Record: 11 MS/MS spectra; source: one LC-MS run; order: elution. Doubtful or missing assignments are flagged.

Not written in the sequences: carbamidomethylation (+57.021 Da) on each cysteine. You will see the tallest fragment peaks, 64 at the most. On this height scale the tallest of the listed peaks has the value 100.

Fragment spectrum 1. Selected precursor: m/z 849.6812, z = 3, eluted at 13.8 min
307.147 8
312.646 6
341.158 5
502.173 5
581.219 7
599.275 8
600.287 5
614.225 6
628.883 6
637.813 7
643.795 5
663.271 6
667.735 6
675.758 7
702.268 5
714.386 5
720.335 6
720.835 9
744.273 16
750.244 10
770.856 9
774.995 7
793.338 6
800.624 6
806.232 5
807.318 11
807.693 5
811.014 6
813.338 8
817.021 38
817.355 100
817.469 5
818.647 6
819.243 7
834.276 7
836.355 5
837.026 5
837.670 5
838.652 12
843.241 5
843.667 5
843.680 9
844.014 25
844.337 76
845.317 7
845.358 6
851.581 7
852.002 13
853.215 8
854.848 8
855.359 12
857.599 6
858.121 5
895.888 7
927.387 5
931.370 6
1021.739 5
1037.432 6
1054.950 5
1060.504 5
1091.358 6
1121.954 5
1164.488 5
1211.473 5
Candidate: RDS[Phospho]SSHEETPGSHPLYGHGECK, 25%; alternatively RDSS[Phospho]SHEETPGSHPLYGHGECK, 10%; alternatively RDSSS[Phospho]HEETPGSHPLYGHGECK, 10%; alternatively RDSSSHEET[Phospho]PGSHPLYGHGECK, 10%
Positional isomers that this scan does not fully resolve.
Observed mass: 2546.022 Da
Peak assignments for the first candidate:
y2	307.147
y9	1060.504
y10^2+	599.275
y19^2+	1054.950
b6	750.244
b12^2+	675.758
b13^2+	744.273
b3-H3PO4	341.158
b9-H2O	1091.358
precursor-H3PO4^3+	817.021
precursor-H2O^3+	843.680
precursor-NH3^3+	844.014
precursor-H3PO4^3+ M+1	817.355

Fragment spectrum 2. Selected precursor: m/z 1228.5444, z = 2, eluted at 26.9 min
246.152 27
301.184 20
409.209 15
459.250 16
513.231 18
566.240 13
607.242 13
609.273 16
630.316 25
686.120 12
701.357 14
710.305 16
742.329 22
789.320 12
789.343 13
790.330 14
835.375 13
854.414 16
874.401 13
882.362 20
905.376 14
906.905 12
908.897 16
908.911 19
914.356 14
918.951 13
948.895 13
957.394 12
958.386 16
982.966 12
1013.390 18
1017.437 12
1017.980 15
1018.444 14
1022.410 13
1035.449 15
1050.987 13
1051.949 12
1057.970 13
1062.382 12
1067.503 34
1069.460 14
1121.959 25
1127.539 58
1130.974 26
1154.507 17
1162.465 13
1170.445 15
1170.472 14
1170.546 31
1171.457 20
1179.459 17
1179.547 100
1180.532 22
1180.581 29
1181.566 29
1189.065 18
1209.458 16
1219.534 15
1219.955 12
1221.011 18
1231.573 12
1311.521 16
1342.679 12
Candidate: S[Phospho]HTSEGAHLDITPNSGAAGNSAGPK, 50%; alternatively SHTSEGAHLDIT[Phospho]PNSGAAGNSAGPK, 30%; alternatively SHTS[Phospho]EGAHLDITPNSGAAGNSAGPK, 5%
Positional isomers that this scan does not fully resolve.
Taxon: Homo sapiens | Observed mass: 2455.074 Da
Peak assignments for the first candidate:
y3	301.184
y5	459.250
y7	630.316
y8	701.357
y13	1127.539
y23-H2O^2+	1067.503
b8-H3PO4	789.320
b10-H3PO4	1017.437
b12-H3PO4	1231.573
b12-H2O	1311.521
b18-NH3^2+	905.376
b22-H2O^2+	1069.460
b23-H3PO4^2+	1057.970
precursor-H3PO4^2+	1179.547
precursor-H2O^2+	1219.534
b10-H3PO4 M+1	1018.444

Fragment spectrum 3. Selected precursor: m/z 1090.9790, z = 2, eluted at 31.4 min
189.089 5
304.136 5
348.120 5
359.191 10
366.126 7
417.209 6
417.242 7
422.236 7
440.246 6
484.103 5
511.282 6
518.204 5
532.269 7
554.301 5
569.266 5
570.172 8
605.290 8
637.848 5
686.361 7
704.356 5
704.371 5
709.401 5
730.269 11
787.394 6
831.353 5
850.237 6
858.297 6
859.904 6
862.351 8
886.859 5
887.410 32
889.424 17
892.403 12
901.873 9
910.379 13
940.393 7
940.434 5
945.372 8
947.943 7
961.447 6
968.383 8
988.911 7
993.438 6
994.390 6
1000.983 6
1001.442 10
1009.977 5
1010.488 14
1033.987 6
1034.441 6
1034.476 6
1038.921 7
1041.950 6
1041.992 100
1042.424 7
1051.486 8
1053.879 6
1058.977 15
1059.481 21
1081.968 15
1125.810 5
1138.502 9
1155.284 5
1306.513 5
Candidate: STIGVM[Oxidation]VTAS[Phospho]HNPEEDNGVK, 60%; alternatively STIGVM[Oxidation]VT[Phospho]ASHNPEEDNGVK, 40%
Positional isomers that this scan does not fully resolve.
Taxon: Homo sapiens | Observed mass: 2179.943 Da
Peak assignments for the first candidate:
y4	417.242
y5	532.269
y8	887.410
y9	1001.442
y10	1138.502
y15^2+	862.351
y17^2+	940.393
b2	189.089
b4	359.191
b6	605.290
b7	704.371
b18^2+	968.383
y18-H3PO4^2+	947.943
b5-H2O	440.246
b7-H2O	686.361
b8-H2O	787.394
precursor-H3PO4^2+	1041.992
precursor-CH4SO^2+	1058.977
precursor-H2O^2+	1081.968
precursor-CH4SO^2+ M+1	1059.481

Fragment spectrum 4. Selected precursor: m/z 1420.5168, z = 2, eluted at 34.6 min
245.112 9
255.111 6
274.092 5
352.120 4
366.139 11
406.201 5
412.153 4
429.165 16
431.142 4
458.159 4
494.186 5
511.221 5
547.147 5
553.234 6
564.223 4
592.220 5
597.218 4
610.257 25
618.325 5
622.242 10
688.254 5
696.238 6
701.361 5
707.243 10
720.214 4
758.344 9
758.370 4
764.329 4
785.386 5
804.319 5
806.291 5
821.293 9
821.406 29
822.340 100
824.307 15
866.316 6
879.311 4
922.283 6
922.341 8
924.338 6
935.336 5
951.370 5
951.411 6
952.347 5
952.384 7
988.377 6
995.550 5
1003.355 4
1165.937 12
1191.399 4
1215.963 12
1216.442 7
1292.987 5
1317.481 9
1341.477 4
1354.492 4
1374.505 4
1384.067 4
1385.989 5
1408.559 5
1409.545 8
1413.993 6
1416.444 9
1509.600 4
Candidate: QNS[Phospho]TPESDYDNTPNDMEPDGM[Oxidation]GSSR, 50%; alternatively QNST[Phospho]PESDYDNTPNDMEPDGM[Oxidation]GSSR, 35%
Positional isomers that this scan does not fully resolve.
Taxon: Homo sapiens | Observed mass: 2839.019 Da
Peak assignments for the first candidate:
y4	406.201
y5	553.234
y6	610.257
y8	822.340
y9	951.370
y13	1408.559
y14	1509.600
y22^2+	1215.963
y8-CH4SO	758.344
y8-H2O	804.319
b6-NH3	720.214
b8-NH3	922.283
internal-YDNT	494.186
internal-PESDY	592.220

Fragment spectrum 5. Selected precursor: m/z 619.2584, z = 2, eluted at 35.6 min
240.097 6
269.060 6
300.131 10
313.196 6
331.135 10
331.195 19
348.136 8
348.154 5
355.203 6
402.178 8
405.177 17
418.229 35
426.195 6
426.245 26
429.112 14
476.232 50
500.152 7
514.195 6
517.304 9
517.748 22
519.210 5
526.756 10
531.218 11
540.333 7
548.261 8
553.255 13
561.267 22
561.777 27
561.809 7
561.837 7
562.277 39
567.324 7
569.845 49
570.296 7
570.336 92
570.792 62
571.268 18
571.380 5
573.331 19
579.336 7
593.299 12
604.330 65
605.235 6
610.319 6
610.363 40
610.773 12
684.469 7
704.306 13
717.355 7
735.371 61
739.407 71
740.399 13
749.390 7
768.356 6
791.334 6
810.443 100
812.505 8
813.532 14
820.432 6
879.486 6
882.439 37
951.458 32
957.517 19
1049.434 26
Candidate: STS[Phospho]FMSVSPSK, 98%
Modified residues: phosphorylation on S3 | Calculated mass: 1236.5098 Da | Taxon: Homo sapiens | Observed mass: 1236.502 Da
Peak assignments:
y3	331.195
y4	418.229
y6	604.330
y7	735.371
y8	882.439
y9	1049.434
y7-H2O	717.355
y9-H3PO4	951.458
y9-H3PO4^2+	476.232
y10-H3PO4^2+	526.756
b4-H3PO4	405.177

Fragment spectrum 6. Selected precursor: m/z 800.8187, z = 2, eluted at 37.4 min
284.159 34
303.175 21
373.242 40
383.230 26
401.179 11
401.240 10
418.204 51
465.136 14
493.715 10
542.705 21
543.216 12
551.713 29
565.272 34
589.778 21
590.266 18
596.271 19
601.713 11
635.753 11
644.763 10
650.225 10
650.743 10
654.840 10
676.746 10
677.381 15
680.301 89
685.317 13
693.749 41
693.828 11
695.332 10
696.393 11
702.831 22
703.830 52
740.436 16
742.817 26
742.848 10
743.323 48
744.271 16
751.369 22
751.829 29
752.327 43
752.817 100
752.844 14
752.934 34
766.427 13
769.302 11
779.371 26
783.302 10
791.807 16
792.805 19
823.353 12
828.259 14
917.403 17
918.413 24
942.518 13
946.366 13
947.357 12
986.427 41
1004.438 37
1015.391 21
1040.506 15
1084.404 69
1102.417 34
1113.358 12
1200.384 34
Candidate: LTSVSS[Phospho]S[Phospho]VDFDQR, 95%
Modified residues: phosphorylation on S6 and phosphorylation on S7 | Calculated mass: 1599.6219 Da | Taxon: Homo sapiens | Observed mass: 1599.623 Da
Peak assignments:
y2	303.175
y3	418.204
y4	565.272
y5	680.301
y6	779.371
y7	946.366
y8	1113.358
y9	1200.384
y10^2+	650.225
y11^2+	693.749
y12^2+	744.271
b4	401.240
y3-NH3	401.179
y8-H3PO4	1015.391
y9-H3PO4	1102.417
y9-H3PO4^2+	551.713
y11-H3PO4^2+	644.763
b3-H2O	284.159
b4-H2O	383.230
b8-H3PO4	823.353
a4	373.242
precursor-H3PO4^2+	751.829
precursor-H2O^2+	791.807
precursor-H3PO4^2+ M+1	752.327

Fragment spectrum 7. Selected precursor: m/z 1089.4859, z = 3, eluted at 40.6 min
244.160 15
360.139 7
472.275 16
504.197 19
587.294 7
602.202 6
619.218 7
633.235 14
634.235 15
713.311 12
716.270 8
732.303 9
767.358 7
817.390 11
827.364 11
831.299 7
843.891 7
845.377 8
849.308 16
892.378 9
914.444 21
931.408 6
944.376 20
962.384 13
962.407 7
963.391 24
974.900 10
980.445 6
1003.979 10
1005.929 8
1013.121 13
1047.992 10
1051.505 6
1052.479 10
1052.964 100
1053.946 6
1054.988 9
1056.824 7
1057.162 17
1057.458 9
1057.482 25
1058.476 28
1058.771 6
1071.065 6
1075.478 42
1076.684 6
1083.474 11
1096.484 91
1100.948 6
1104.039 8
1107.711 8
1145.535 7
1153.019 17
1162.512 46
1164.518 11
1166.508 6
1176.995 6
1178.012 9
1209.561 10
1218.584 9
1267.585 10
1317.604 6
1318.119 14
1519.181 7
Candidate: TESGEETDLISPPQEEVKS[Phospho]SEPTEDVEPK, 50%; alternatively TESGEETDLISPPQEEVKSS[Phospho]EPTEDVEPK, 40%
Positional isomers that this scan does not fully resolve.
Taxon: Homo sapiens | Observed mass: 3265.436 Da
Peak assignments for the first candidate:
y4	472.275
y5	587.294
y7	817.390
y8	914.444
y12^2+	713.311
y14^2+	827.364
y18^2+	1052.964
y19^2+	1096.484
y20^2+	1153.019
y21^2+	1209.561
y23^2+	1317.604
b5	504.197
b6	633.235
b8	849.308
b9	962.384
b10	1075.478
b11	1162.512
b21^2+	1176.995
y18-H3PO4^2+	1003.979
y20-H3PO4^2+	1104.039
b7-H2O	716.270
b8-H2O	831.299
b9-H2O	944.376
b10-H2O	1057.458
precursor-H3PO4^3+	1056.824
precursor-H2O^3+	1083.474
internal-EET	360.139
precursor-H3PO4^3+ M+1	1057.162

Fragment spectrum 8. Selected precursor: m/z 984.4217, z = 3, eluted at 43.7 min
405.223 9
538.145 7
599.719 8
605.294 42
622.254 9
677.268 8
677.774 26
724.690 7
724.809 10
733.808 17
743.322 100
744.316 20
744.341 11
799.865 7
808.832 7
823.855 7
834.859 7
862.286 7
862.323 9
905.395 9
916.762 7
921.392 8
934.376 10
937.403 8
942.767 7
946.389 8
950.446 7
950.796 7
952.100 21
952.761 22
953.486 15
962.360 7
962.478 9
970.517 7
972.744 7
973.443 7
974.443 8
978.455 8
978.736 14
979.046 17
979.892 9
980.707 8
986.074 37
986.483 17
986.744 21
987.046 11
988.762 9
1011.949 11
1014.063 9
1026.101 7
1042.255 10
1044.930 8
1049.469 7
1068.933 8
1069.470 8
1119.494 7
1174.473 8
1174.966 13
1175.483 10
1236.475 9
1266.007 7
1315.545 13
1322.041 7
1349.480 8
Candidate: ENNSAHNEQNSQIPT[Phospho]PTDGPSFTVMR, 25%; alternatively ENNSAHNEQNSQIPTPTDGPS[Phospho]FTVMR, 20%; alternatively ENNSAHNEQNSQIPTPT[Phospho]DGPSFTVMR, 5%; alternatively ENNSAHNEQNSQIPTPTDGPSFT[Phospho]VMR, 5%
Positional isomers that this scan does not fully resolve.
Observed mass: 2950.243 Da
Peak assignments for the first candidate:
y3	405.223
y13^2+	743.322
y14^2+	799.865
b12^2+	677.268
b13^2+	733.808
b16^2+	921.392
b13-H2O^2+	724.809
b15-H3PO4^2+	823.855
precursor-NH3^3+	978.736

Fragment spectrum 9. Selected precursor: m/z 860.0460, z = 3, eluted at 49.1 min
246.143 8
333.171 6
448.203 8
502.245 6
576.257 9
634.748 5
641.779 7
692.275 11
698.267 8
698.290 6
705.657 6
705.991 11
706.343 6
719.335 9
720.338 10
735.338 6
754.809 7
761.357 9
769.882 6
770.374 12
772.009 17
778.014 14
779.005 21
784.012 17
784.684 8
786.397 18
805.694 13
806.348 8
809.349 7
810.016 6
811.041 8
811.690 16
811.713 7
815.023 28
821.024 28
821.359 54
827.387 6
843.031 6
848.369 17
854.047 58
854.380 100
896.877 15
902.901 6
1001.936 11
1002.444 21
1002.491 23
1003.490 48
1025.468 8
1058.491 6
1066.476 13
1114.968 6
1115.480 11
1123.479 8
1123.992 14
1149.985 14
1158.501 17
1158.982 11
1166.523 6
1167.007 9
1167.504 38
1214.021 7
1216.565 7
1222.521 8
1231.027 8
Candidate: QGGASQSDKT[Phospho]PEELFHPLGADSQV, 50%; alternatively QGGASQS[Phospho]DKTPEELFHPLGADSQV, 25%; alternatively QGGAS[Phospho]QSDKTPEELFHPLGADSQV, 15%
Positional isomers that this scan does not fully resolve.
Taxon: Homo sapiens | Observed mass: 2577.116 Da
Peak assignments for the first candidate:
y2	246.143
y3	333.171
y4	448.203
y6	576.257
y8	786.397
y14^2+	769.882
y18^2+	1025.468
b13^2+	698.267
b14^2+	754.809
b16^2+	896.877
b18^2+	1001.936
b21^2+	1123.479
b22^2+	1167.007
b23^2+	1231.027
y14-NH3^2+	761.357
y20-H2O^2+	1123.992
y23-H2O^2+	1216.565
b21-NH3^2+	1114.968
b22-NH3^2+	1158.501
b23-NH3^2+	1222.521
precursor-H3PO4^3+	827.387
precursor-H2O^3+	854.047
precursor-NH3^3+	854.380
b18^2+ M+1	1002.444

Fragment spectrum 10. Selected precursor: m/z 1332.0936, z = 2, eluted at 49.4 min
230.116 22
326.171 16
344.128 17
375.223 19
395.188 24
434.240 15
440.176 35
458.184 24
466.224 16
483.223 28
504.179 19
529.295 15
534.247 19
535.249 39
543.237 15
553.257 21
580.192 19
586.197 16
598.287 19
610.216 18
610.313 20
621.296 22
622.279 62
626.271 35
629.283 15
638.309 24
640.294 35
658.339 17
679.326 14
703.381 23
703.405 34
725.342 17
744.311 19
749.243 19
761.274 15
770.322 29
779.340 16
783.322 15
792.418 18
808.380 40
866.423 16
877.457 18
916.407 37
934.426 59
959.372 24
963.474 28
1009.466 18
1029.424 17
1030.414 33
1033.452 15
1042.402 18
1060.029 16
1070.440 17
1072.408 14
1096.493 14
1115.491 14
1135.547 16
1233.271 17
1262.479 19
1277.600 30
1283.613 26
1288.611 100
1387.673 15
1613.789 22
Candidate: S[Phospho]LPDSASPAGSPEVPGPCSSSAGLDLK, 80%; alternatively SLPDSAS[Phospho]PAGSPEVPGPCSSSAGLDLK, 5%
Positional isomers that this scan does not fully resolve.
Taxon: Homo sapiens | Observed mass: 2662.173 Da
Peak assignments for the first candidate:
y3	375.223
y7	703.405
y9	877.457
y13	1288.611
y14	1387.673
y16	1613.789
y20^2+	963.474
b5	580.192
b4-H3PO4	395.188
b6-H3PO4	553.257
b7-H3PO4	640.294
b9-H3PO4	808.380
b14-H3PO4	1277.600
internal-LPD	326.171
internal-PDSAS	458.184

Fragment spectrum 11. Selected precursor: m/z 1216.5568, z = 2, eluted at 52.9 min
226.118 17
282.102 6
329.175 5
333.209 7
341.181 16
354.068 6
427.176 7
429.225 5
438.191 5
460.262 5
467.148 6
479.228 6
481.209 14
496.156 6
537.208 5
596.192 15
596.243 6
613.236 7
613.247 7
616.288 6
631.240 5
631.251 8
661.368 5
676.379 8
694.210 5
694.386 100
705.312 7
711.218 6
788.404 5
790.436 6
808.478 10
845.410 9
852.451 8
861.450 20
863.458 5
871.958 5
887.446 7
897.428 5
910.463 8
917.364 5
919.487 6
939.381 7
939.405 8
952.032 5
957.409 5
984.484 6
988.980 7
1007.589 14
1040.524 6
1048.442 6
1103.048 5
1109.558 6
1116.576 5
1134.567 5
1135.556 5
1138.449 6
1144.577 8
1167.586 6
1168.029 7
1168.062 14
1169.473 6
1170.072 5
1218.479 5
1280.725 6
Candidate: EGS[Phospho]LEDPQTDSSVSLLPHLEAK, 90%
Modified residues: phosphorylation on S3 | Calculated mass: 2431.1156 Da | Taxon: Homo sapiens | Observed mass: 2431.099 Da
Peak assignments:
y6	694.386
y9	1007.589
y12	1280.725
y16^2+	861.450
b3	354.068
b4	467.148
b5	596.192
b6	711.218
y3-H2O	329.175
y6-H2O	676.379
y7-NH3	790.436
y16-H2O^2+	852.451
y17-NH3^2+	910.463
y21-H3PO4^2+	1103.048
b6-H3PO4	613.247
b9-H3PO4	939.405
precursor-H3PO4^2+	1167.586
internal-PQ	226.118

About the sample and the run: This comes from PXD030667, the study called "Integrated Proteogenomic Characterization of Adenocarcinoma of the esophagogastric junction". Taxonomy: Homo sapiens. The peptides come from proteins digested with trypsin. Instrument for these spectra: autoflex.